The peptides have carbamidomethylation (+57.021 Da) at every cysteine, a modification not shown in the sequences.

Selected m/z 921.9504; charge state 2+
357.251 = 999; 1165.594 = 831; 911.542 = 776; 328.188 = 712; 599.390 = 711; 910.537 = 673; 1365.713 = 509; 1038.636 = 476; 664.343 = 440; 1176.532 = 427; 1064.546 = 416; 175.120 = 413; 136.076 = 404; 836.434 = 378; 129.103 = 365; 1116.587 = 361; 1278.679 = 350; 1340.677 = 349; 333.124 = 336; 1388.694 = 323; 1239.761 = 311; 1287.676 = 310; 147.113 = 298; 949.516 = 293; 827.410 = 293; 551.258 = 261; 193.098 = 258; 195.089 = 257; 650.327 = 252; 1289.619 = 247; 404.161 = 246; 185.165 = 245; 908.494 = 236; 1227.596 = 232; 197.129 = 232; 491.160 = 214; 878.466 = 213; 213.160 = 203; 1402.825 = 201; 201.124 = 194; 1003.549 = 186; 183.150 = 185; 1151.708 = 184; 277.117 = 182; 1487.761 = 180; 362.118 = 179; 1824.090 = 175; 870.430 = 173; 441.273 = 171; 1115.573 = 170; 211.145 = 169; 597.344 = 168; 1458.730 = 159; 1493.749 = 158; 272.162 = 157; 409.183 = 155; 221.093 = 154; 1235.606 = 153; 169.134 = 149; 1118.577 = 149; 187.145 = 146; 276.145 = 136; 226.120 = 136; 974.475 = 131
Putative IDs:
1. M[Oxidation]GQAVLDELGTDGFFVK | 0.90
PTMs: oxidation on M1
Chemical formula: C82H127N19O27S
Theoretical neutral mass: 1841.8870 Da
Matched intensity: 12%
Bond coverage: 7 of 16
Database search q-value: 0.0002
Taxon: Streptomyces rimosus
Measured neutral mass: 1841.886 Da
Order taken from the database: M1-Q3, D7-L9, G10-D12, G13-V16
Annotation: 129.103 = y1-H2O; 147.113 = y1; 333.124 = b3; 404.161 = b4; 597.344 = y5; 870.430 = y8; 1227.596 = y11; 1340.677 = y12; 1493.749 = y14-NH3

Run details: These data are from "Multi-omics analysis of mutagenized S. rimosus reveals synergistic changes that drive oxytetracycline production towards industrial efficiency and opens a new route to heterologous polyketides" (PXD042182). Organism of origin: Streptomyces rimosus subsp. rimosus. Experimental condition: material: cells. Digestion: trypsin. Instrument | Q Exactive HF. Peaks come from MaxQuant's processed lists, in which most multiply charged fragments are given as 1+.